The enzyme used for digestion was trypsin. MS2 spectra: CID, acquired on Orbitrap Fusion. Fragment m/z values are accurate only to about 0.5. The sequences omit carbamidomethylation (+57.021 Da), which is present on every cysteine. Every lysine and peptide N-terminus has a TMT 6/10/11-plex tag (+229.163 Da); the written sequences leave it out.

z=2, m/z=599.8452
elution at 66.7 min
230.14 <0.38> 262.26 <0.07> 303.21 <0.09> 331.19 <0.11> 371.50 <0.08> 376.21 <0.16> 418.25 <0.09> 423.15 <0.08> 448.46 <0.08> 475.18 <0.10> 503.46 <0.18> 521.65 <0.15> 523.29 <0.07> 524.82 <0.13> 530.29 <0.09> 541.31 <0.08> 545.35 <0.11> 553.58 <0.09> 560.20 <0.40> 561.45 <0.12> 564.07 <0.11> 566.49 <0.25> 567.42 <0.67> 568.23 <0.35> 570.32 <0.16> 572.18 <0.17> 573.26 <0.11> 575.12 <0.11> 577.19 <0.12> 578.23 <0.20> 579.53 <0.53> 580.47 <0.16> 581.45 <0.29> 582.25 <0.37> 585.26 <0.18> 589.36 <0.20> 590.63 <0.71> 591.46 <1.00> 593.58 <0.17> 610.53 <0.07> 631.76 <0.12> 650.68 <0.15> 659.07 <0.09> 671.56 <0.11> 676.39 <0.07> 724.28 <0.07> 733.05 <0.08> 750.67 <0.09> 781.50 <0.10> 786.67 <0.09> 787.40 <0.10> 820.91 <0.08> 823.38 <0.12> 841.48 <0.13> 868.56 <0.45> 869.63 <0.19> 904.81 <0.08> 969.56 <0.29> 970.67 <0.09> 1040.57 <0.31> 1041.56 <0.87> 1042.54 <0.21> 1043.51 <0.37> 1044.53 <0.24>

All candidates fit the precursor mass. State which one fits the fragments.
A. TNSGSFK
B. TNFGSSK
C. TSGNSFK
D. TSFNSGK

Pick C, TSGNSFK. Matched fragment ions of the b and y series: 8 for A, 4 for B, 12 for C and 6 for D.

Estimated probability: 99%
Assigned peaks: 303.21 (a1); 331.19 (b1); 376.21 (y1); 418.25 (b2); 475.18 (b3); 523.29 (y2); 589.36 (b4); 590.63 (prec-H2O++); 610.53 (y3); 676.39 (b5); 724.28 (y4); 781.50 (y5); 823.38 (b6); 868.56 (y6); 869.63 (y6 isotope)